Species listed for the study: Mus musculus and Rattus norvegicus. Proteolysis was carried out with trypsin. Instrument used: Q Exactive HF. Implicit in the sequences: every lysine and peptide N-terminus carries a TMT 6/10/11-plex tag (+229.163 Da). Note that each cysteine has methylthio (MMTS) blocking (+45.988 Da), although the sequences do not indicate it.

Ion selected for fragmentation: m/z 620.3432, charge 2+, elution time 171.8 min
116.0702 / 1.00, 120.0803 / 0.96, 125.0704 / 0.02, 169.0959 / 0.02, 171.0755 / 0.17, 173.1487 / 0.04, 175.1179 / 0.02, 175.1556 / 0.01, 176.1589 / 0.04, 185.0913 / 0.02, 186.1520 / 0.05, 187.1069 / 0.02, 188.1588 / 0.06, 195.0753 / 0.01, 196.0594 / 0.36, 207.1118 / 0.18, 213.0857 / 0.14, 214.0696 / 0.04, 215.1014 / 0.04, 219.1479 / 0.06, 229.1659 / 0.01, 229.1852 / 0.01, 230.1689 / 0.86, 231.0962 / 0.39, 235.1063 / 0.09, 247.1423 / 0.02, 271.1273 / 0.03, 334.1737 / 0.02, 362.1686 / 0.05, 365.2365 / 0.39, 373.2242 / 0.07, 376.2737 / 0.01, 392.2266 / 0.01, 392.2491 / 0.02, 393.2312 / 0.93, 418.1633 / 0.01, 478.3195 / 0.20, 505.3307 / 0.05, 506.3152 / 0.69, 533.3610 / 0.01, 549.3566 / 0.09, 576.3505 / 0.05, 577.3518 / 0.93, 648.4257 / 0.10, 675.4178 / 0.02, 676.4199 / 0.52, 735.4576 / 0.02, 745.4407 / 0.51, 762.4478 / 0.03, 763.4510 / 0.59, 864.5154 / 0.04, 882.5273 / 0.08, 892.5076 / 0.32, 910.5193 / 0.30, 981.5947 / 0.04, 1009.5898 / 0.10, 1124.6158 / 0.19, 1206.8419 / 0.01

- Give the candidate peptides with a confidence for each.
  YIAVSFVDP, probability 99%

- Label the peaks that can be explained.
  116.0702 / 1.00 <y1>, 120.0803 / 0.96 <immonium F>, 125.0704 / 0.02 <none>, 169.0959 / 0.02 <int. VS-H2O>, 171.0755 / 0.17 <none>, 173.1487 / 0.04 <none>, 175.1179 / 0.02 <none>, 175.1556 / 0.01 <none>, 176.1589 / 0.04 <none>, 185.0913 / 0.02 <none>, 186.1520 / 0.05 <none>, 187.1069 / 0.02 <int. VS>, 188.1588 / 0.06 <none>, 195.0753 / 0.01 <none>, 196.0594 / 0.36 <none>, 207.1118 / 0.18 <int. SF-CO>, 213.0857 / 0.14 <y2-H2O>, 214.0696 / 0.04 <none>, 215.1014 / 0.04 <int. VD>, 219.1479 / 0.06 <int. FV-CO>, 229.1659 / 0.01 <none>, 229.1852 / 0.01 <none>, 230.1689 / 0.86 <intact tag>, 231.0962 / 0.39 <y2>, 235.1063 / 0.09 <int. SF>, 247.1423 / 0.02 <int. FV>, 271.1273 / 0.03 <none>, 334.1737 / 0.02 <int. VSF>, 362.1686 / 0.05 <int. FVD>, 365.2365 / 0.39 <a1>, 373.2242 / 0.07 <none>, 376.2737 / 0.01 <none>, 392.2266 / 0.01 <none>, 392.2491 / 0.02 <none>, 393.2312 / 0.93 <b1>, 418.1633 / 0.01 <none>, 478.3195 / 0.20 <a2>, 505.3307 / 0.05 <none>, 506.3152 / 0.69 <b2>, 533.3610 / 0.01 <none>, 549.3566 / 0.09 <a3>, 576.3505 / 0.05 <none>, 577.3518 / 0.93 <b3>, 648.4257 / 0.10 <a4>, 675.4178 / 0.02 <none>, 676.4199 / 0.52 <b4>, 735.4576 / 0.02 <a5>, 745.4407 / 0.51 <b5-H2O>, 762.4478 / 0.03 <none>, 763.4510 / 0.59 <b5>, 864.5154 / 0.04 <none>, 882.5273 / 0.08 <a6>, 892.5076 / 0.32 <b6-H2O>, 910.5193 / 0.30 <b6>, 981.5947 / 0.04 <a7>, 1009.5898 / 0.10 <b7>, 1124.6158 / 0.19 <b8>, 1206.8419 / 0.01 <none>

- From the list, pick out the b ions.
  b1, b2, b3, b4, b5, b6, b7 and b8.

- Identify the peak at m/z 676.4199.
  The peak at m/z 676.4199 belongs to b4, i.e. the first 4 residues (YIAV), charge 1+.